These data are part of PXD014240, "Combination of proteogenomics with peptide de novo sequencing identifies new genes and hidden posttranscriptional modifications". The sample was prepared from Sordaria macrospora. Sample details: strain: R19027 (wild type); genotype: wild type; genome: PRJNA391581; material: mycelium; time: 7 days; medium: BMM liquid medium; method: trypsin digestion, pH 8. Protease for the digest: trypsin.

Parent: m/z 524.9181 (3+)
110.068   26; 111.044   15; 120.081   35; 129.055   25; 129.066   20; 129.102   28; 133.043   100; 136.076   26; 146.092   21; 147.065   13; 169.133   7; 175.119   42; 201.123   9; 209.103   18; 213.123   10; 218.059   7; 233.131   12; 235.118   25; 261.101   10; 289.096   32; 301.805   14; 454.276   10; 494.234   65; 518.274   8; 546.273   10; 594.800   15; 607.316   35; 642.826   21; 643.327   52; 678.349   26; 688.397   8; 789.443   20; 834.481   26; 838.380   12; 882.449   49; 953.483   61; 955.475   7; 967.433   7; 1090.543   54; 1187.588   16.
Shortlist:
1. AGC(cam)PPHAGFALGFDR (confidence 0.99)
PTMs: carbamidomethylation on C3
Elemental formula: C70H101N21O19S
Theoretical neutral mass: 1571.7303 Da
Mass error: +1.4 ppm
Backbone bonds with an ion: 10 of 14
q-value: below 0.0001
Organism: Sordaria macrospora
Order taken from the database: A1-G2, G8-F9, G12-D14
Fragment matches:
175.119 y1 +R
494.234 y4 +GFD
607.316 y5 +L
678.349 y6 +A
882.449 y8 +GF
953.483 y9 +A
1090.543 y10 +H
1187.588 y11 +P
642.826 y12²⁺ +P
129.066 b2 +AG
289.096 b3 +C(cam)
261.101 a3
209.103 int. HA
218.059 int. GC(cam)
235.118 int. PH
120.081 imm(F)
133.043 imm(C(cam))